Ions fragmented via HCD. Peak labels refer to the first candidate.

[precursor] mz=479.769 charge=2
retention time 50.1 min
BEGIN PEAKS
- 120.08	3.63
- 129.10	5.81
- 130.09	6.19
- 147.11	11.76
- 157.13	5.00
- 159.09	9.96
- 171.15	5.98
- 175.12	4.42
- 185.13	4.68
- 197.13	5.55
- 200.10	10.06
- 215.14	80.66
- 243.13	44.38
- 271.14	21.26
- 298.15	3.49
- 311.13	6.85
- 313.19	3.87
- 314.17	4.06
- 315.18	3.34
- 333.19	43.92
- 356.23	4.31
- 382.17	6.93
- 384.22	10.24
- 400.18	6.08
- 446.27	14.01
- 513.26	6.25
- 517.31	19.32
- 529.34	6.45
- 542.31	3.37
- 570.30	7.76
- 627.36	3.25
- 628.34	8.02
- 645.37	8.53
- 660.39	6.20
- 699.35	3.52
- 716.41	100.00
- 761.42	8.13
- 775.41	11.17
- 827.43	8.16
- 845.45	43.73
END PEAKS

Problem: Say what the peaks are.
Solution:
y1: 147.11
y2: 333.19
y3: 446.27
y4: 517.31
y5: 645.37
y6: 716.41
y7: 845.45
b2: 243.13
b3: 314.17
b5: 513.26
y1-H2O: 129.10
y1-NH3: 130.09
y2-H2O: 315.18
y5-NH3: 628.34
y7-H2O: 827.43
a2: 215.14
internal AL-CO: 157.13
internal AL: 185.13
internal AQ: 200.10
internal AQA: 271.14
internal QAL: 313.19
internal AQAL: 384.22
internal EAQA: 400.18
imm. W: 159.09

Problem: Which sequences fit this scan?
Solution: LEAQALWK
Estimated confidence: almost certain, 99%

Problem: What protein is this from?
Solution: Galectin-3-binding protein (LGALS3BP, Q08380), residues 180 to 187.

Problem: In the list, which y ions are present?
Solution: y1, y2, y3, y4, y5, y6 and y7.

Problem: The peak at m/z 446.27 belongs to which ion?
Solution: Assignment for m/z 446.27: y3, i.e. the last 3 residues (LWK), charge 1+.

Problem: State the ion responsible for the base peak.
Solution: The ion observed at m/z 716.41 is y6. It represents the last 6 residues (AQALWK), charge 1+.